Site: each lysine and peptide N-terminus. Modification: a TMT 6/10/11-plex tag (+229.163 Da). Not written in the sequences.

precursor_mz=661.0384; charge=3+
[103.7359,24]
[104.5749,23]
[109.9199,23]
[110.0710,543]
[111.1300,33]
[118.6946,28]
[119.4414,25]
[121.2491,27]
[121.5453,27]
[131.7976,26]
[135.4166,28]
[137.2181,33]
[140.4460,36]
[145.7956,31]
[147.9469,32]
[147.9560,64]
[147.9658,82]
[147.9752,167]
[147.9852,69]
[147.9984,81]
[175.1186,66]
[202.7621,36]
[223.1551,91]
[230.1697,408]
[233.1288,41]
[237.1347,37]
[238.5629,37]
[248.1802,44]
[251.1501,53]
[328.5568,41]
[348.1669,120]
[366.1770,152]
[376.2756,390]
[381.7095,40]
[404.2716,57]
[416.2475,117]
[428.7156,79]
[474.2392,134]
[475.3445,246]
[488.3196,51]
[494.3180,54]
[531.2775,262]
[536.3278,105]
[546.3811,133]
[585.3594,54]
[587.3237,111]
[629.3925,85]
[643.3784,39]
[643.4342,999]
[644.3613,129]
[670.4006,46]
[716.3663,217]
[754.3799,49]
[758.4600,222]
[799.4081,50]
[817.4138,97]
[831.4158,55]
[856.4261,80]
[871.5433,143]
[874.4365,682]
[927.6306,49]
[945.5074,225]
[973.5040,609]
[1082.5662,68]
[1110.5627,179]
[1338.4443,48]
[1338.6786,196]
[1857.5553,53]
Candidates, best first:
- EDLETGVHLDPAVK 0.99
Mods: only the fixed ones | Molecular formula: C82[13C]8H147N19[15N]2O28 | Theoretical neutral mass: 1980.0934 Da | Precursor error: +0.0 ppm | Matched intensity: 70% | Bonds covered: 12 of 13 | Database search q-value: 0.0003 | Neutral mass: 1980.093 Da | Order not fixed by the main ion series: E1-D2
What each peak is: 643.4342: y4, 874.4365: b6, 973.5040: b7, 110.0710: imm(H), 230.1697: intact tag, 376.2756: y1, 475.3445: y2, 945.5074: a7, 758.4600: y5, 716.3663: b4, 1338.6786: b10, 1110.5627: b8, 366.1770: internal-HLD, 871.5433: y6, 474.2392: b2, 546.3811: y3, 587.3237: b3, 817.4138: b5, 223.1551: internal-HL-CO, 856.4261: b6-H2O, 1082.5662: a8, 251.1501: internal-HL, 799.4081: b5-H2O, 237.1347: internal-VH

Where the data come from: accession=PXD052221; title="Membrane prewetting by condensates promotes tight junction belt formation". Sample: Canis lupus familiaris. Sample conditions: strain: MDCK-II. The digest was prepared with trypsin. Acquisition instrument: Orbitrap Fusion Lumos.